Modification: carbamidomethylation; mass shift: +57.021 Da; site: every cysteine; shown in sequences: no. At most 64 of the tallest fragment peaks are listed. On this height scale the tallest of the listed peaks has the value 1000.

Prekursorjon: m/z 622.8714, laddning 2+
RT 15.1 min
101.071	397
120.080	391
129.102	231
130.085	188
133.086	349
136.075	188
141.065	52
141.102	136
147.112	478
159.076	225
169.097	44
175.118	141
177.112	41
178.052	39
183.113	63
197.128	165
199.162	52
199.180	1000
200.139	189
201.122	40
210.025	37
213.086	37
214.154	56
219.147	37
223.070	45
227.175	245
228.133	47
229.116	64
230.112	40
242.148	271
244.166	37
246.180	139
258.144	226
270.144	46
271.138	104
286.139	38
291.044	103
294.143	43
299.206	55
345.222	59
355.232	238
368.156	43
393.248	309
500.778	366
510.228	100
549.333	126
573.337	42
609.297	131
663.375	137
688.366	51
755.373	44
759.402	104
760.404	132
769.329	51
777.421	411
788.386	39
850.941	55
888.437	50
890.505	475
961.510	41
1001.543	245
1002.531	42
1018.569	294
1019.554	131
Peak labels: y1 +K at 147.112, y2 +V at 246.180, y3 +F at 393.248, y5 +GV at 549.333, y6 +N at 663.375, y7 +N at 777.421, y8 +L at 890.505, y9 +Q at 1018.569, b2 +LL at 227.175, b3 +Q at 355.232, y1-H2O at 129.102, y1-NH3 at 130.085, y9-NH3 at 1001.543, a2 at 199.180, int(LN-CO) at 200.139, int(LQ-CO) at 214.154, int(LN) at 228.133, int(LQ) at 242.148, int(NGV) at 271.138, Imm-Q at 101.071, Imm-F at 120.080
Interpretation: LLQLNNGVFVK
Posterior probability: 99%
Formula: C58H97N15O15; Monoisotopic mass: 1243.7289 Da; Precursor error: -0.5 ppm; Share of listed intensity explained: 61%; Cleavages seen: 8 of 10; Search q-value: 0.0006; Neutral mass: 1243.728 Da; Order not shown by the fragments: G7-V8

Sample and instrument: The study's record names Dictyostelium discoideum and Salmonella enterica subsp. enterica serovar Typhimurium str. 14028S. The sample: fraction: gel slice 4. Cleaved with trypsin. Precursors were fragmented using HCD; instrument: Q Exactive.